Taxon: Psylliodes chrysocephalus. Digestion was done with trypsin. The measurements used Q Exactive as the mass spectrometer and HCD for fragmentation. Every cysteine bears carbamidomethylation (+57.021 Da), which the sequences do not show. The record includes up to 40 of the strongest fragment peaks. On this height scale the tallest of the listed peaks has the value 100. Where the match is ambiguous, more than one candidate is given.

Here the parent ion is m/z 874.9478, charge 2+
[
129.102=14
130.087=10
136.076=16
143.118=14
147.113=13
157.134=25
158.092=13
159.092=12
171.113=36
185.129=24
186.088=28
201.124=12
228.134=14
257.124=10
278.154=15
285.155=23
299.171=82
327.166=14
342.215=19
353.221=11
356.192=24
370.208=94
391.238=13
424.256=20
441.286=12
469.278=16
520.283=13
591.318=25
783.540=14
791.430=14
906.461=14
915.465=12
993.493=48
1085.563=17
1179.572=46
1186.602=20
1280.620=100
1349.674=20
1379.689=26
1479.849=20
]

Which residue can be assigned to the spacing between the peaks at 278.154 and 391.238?
The step is 113.084; leucine or isoleucine (L/I) has residue mass 113.084 and matches it.

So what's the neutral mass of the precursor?
Neutral mass = 2 × (m/z − 1.00728) = 1747.881 Da.

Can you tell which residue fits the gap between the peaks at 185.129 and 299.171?
Gap of 114.042 observed, consistent with residue mass 114.043 for asparagine (N).

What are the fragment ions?
y1 +K at 147.11 | y2 +M at 278.15 | y3 +I at 391.24 | y4 +E at 520.28 | y5 +A at 591.32 | y7 +TV at 791.43 | y8 +D at 906.46 | y9 +S at 993.49 | y10 +W at 1179.57 | y11 +T at 1280.62 | y12 +V at 1379.69 | b2 +AL at 185.13 | b3 +N at 299.17 | b4 +A at 370.21 | b5 +V at 469.28 | y1-18 at 129.10 | y1-17 at 130.09 | a2 at 157.13 | a4 at 342.22 | int AV-28 at 143.12 | int NA-28 at 158.09 | int AV at 171.11 | int NA at 186.09 | int VT at 201.12 | int LN at 228.13 | int NAV at 285.16 | imm W at 159.09

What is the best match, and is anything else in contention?
ALNAVTWSDTVAEIMK
Estimated confidence: very high, 99%

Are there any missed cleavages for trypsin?
It has none.

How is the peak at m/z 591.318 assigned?
Ion: y5. m/z: 591.318. Corresponds to the last 5 residues (AEIMK), charge 1+.

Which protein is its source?
COP9 signalosome complex subunit 8 (PSYICH_LOCUS15068, A0A9P0GLM5), residues 85 to 100.